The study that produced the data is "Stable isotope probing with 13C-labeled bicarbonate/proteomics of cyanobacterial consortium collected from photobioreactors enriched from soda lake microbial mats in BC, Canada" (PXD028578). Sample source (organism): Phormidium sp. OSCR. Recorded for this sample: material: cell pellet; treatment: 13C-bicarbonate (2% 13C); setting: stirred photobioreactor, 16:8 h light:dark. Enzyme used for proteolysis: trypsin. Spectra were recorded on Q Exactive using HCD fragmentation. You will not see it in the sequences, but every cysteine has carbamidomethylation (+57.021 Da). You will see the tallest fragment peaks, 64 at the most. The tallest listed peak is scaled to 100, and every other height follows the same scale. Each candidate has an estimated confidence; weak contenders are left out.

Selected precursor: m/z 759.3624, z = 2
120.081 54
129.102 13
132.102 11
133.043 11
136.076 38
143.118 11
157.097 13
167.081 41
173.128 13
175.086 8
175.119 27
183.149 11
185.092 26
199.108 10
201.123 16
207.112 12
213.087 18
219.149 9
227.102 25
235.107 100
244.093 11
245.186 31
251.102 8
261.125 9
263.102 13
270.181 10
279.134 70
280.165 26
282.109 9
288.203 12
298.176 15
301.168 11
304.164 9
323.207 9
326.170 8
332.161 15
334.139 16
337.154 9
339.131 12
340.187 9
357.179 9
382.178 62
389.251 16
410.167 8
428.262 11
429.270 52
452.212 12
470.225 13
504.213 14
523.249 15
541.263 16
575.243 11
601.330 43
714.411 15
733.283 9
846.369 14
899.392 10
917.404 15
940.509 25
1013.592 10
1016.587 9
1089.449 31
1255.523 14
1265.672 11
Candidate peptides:
1. YSTYAM(ox)LAGDPSIL (confidence 0.99)
Calculated mass: 1516.7119 Da | Observed mass: 1516.710 Da | Order taken from the database: Y1-S2, T3-M6, G9-D10, P11-S12
Matched peaks: {"132.102": "y1", "136.076": "imm. Y", "244.093": "internal AGD", "245.186": "y2", "251.102": "b2", "280.165": "internal PSI-H2O", "298.176": "internal PSI", "332.161": "internal AM(ox)L", "334.139": "b3-H2O", "429.270": "y4", "733.283": "b6", "846.369": "b7", "899.392": "b8-H2O", "917.404": "b8", "1089.449": "b10", "1255.523": "b12-H2O"}